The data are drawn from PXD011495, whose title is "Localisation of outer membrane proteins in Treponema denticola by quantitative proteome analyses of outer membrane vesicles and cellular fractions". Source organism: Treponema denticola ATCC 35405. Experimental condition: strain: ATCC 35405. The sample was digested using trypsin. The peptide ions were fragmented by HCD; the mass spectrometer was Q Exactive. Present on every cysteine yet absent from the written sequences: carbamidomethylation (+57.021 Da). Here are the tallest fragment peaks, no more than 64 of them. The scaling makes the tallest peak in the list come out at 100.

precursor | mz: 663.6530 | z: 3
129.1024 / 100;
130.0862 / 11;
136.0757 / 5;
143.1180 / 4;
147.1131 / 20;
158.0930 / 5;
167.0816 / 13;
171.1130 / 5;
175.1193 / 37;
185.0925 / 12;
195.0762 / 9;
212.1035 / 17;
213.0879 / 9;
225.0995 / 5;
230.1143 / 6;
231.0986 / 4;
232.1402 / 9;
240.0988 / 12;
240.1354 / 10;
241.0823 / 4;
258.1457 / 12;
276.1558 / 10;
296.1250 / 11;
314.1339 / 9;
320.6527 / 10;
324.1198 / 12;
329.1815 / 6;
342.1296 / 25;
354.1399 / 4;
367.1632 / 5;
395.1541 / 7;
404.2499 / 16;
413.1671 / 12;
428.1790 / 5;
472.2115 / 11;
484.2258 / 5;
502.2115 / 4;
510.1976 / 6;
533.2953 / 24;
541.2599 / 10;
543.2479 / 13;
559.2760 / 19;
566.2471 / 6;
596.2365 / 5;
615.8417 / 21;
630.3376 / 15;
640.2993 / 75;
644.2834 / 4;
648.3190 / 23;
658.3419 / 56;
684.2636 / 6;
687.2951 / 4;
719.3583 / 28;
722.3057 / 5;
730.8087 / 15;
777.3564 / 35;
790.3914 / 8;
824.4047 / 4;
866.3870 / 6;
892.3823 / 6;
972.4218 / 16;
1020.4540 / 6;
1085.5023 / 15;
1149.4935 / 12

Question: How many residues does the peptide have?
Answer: 18 amino acid residues.

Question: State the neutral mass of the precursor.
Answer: Applying (m/z − 1.00728) × 3 yields 1987.937 Da.

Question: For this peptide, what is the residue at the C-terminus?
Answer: K = lysine.

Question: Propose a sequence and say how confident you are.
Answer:
#1 KAETEVPSENNAADEKEK (confidence 99%)

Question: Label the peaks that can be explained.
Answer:
y1-18: 129.1024
y1-17: 130.0862
y1: 147.1131
y2-18: 258.1457
y2: 276.1558
internal PSE-18: 296.1250
internal PSE: 314.1339
b3: 329.1815
y3: 404.2499
internal PSEN: 428.1790
internal DEKE: 502.2115
y4: 533.2953
b5-18: 541.2599
b5: 559.2760
y5: 648.3190
b6: 658.3419
y6: 719.3583
y7: 790.3914
b8-18: 824.4047
b10: 1085.5023